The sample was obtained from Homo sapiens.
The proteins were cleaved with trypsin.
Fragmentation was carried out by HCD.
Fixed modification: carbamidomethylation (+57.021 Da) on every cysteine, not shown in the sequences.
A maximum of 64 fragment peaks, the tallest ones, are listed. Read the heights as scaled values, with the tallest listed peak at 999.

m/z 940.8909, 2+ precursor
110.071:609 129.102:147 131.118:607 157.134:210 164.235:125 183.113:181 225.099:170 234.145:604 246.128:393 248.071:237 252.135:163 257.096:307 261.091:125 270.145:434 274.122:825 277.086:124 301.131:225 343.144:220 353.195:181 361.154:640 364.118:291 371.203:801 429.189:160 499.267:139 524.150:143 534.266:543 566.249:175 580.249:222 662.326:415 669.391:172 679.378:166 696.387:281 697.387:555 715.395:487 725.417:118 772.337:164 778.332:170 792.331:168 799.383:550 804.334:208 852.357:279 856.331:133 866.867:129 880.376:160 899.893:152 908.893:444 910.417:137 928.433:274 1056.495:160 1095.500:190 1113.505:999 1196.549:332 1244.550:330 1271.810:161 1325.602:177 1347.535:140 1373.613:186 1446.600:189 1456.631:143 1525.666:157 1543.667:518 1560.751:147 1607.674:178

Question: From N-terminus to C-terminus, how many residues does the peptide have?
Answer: 15 residues in total.

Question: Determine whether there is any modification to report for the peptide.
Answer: Yes, this peptide carries oxidation on M4.

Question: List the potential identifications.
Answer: LCSM(ox)EMGQEHQYHSK, probability 90% / LCSMEM(ox)GQEHQYHSK, probability 5%
Localization is not certain.

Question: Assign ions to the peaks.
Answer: 234.145 [y2], 371.203 [y3], 534.266 [y4], 662.326 [y5], 799.383 [y6], 928.433 [y7], 1056.495 [y8], 1113.505 [y9], 1244.550 [y10], 1373.613 [y11], 1607.674 [y13], 804.334 [y13++], 274.122 [b2], 361.154 [b3], 1347.535 [b11], 129.102 [y1-H2O], 353.195 [y3-H2O], 910.417 [y7-H2O], 1095.500 [y9-H2O], 1456.631 [y12-CH4SO], 1543.667 [y13-CH4SO], 772.337 [y13-CH4SO++], 343.144 [b3-H2O], 246.128 [a2], 908.893 [parent-CH4SO++], 225.099 [HS internal], 248.071 [CS internal], 261.091 [EM internal], 277.086 [M(ox)E internal], 301.131 [YH internal], 364.118 [SM(ox)E internal], 429.189 [HQY internal], 524.150 [CSM(ox)E internal], 566.249 [HQYH internal], 110.071 [imm. H]

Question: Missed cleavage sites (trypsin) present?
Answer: Missed cleavages: none.